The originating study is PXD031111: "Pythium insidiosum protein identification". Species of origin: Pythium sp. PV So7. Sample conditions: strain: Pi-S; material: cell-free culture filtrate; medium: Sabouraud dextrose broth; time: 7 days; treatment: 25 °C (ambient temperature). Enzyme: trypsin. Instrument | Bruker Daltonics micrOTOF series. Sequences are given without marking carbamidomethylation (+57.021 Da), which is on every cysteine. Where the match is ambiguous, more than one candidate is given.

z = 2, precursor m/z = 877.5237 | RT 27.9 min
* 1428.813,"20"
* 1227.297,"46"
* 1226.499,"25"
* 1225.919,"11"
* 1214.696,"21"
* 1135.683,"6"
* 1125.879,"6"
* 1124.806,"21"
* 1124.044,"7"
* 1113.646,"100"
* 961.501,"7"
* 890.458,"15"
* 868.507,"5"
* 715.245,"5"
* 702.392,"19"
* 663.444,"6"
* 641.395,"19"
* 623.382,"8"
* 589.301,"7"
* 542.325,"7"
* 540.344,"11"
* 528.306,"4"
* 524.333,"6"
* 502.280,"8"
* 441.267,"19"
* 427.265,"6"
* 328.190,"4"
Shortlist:
1. LLVDVTPLSLGIETVGK [0.90]
PTMs: none
Elemental formula: C80H140N18O25
Theoretical neutral mass: 1753.0237 Da
Precursor error: +5.2 ppm
Matched intensity: 49%
Bonds covered: 4 of 16
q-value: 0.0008
Residues the ladder does not order: L1-V3, P7-K17
Assignments: 328.19 -> LVD internal; 441.27 -> b4; 540.34 -> b5; 623.38 -> b6-H2O; 641.40 -> b6; 868.51 -> precursor-H2O++; 1113.65 -> y11; 1214.70 -> y12; 1428.81 -> y14